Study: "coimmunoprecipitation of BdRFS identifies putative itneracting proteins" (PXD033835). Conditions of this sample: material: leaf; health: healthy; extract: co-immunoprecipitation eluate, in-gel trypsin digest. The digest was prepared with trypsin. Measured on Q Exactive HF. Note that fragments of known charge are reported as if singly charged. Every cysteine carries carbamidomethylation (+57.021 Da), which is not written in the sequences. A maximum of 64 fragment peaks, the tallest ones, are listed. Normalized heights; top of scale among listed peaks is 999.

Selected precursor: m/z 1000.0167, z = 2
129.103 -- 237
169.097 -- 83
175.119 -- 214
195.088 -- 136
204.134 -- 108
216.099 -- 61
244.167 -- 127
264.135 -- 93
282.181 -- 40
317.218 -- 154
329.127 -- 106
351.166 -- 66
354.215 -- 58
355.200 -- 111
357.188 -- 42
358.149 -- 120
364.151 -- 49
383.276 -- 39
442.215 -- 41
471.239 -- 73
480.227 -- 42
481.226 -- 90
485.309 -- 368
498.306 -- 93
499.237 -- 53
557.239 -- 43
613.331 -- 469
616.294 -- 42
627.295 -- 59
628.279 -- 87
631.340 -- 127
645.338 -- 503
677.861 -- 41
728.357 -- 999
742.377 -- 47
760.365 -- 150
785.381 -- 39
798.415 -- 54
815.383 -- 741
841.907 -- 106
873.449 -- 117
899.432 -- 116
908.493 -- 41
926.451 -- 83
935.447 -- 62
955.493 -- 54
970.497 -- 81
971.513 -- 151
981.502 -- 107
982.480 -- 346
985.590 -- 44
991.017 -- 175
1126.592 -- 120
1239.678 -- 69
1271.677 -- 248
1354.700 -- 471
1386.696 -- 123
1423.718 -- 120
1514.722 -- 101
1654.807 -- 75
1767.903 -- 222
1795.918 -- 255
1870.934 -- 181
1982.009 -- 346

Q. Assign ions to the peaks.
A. 204.134 is y2+ +GK | 317.218 is y3+ +I | 485.309 is y5+ +PA | 645.338 is y6+ +C | 760.365 is y7+ +D | 873.449 is y8+ +L | 1271.677 is y12+ | 1386.696 is y13+ +N(+0.98) | 383.276 is b3+ +IIR | 498.306 is b4+ +D | 613.331 is b5+ +D | 728.357 is b6+ +N(+0.98) | 785.381 is b7+ +G | 899.432 is b8+ +N | 1126.592 is b10+ +VK | 1239.678 is b11+ +L | 1354.700 is b12+ +D | 677.861 is b12++ | 1514.722 is b13+ +C | 841.907 is b15++ +PA | 1795.918 is b16+ +I | 129.103 is y1-H2O+ | 742.377 is y14-H2O++ | 1767.903 is a16+ | 991.017 is precursor-H2O++ | 169.097 is int. PA | 282.181 is int. PAI | 329.127 is int. CPA | 442.215 is int. CPAI

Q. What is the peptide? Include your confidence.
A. IIRDDN(+0.98)GNVKLDCPAIGK
Estimated confidence: 0.99

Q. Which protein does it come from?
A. Uncharacterized protein (LOC100825296, I1HKJ4), residues 136 to 153.

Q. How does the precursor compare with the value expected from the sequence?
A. -0.8 ppm, based on a calculated m/z of 1000.0175.

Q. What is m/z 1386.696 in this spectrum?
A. The peak at m/z 1386.696 is assigned to y13+, which represents the last 13 residues (NGNVKLDCPAIGK), charge 1+.